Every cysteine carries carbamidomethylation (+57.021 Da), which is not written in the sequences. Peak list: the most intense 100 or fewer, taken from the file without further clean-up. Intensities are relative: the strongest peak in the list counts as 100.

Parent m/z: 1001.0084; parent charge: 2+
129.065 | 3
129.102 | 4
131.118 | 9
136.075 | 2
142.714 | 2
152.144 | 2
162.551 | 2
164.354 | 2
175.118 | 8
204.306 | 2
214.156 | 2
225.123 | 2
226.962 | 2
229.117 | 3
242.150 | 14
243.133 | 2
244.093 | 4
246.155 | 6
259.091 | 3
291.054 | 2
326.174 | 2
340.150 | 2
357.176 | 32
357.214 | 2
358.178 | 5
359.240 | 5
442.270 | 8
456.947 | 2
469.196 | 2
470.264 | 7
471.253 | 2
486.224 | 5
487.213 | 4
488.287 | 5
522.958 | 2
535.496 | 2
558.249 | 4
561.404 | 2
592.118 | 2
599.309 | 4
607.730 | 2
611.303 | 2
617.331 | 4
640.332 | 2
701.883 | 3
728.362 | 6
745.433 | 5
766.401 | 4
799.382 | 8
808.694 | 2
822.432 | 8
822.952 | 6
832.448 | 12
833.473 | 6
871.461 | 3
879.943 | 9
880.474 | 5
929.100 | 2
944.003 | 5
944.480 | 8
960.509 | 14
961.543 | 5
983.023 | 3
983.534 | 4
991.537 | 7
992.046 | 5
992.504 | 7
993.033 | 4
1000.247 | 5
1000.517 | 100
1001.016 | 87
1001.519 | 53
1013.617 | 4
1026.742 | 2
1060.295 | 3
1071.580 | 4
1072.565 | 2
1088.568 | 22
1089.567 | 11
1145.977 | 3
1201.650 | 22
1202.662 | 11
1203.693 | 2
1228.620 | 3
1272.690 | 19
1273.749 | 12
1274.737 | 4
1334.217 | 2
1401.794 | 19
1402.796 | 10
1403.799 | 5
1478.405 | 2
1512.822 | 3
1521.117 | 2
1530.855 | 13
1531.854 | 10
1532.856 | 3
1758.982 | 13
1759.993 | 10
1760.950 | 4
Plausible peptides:
1. LQDLEEALQQSKEELAR at M+1 - fairly high, 90%
Intensity explained: 61%
Protein's organism: Homo sapiens
Neutral mass: 2000.002 Da (M+1 peak)
Fragment ions:
  175.118 y1
  214.156 a2
  225.123 b2-NH3
  229.117 internal DL
  242.150 b2
  243.133 internal LE
  244.093 internal QD
  246.155 y2
  259.091 internal EE
  340.150 b3-NH3
  357.176 b3
  358.178 b3 M+1
  359.240 y3
  470.264 b4
  471.253 y4-NH3
  488.287 y4
  599.309 b5
  617.331 y5
  799.382 b7
  822.432 y14(2+)
  832.448 y7
  879.943 y15(2+)
  960.509 y8
  1000.517 prec(2+)
  1001.016 prec(2+) M+1
  1001.519 prec(2+) M+2
  1088.568 y9
  1089.567 y9 M+1
  1201.650 y10
  1202.662 y10 M+1
  1272.690 y11

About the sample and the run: In terms of species, the sample is from Homo sapiens. Proteins were cut into peptides with trypsin. Ions fragmented via HCD.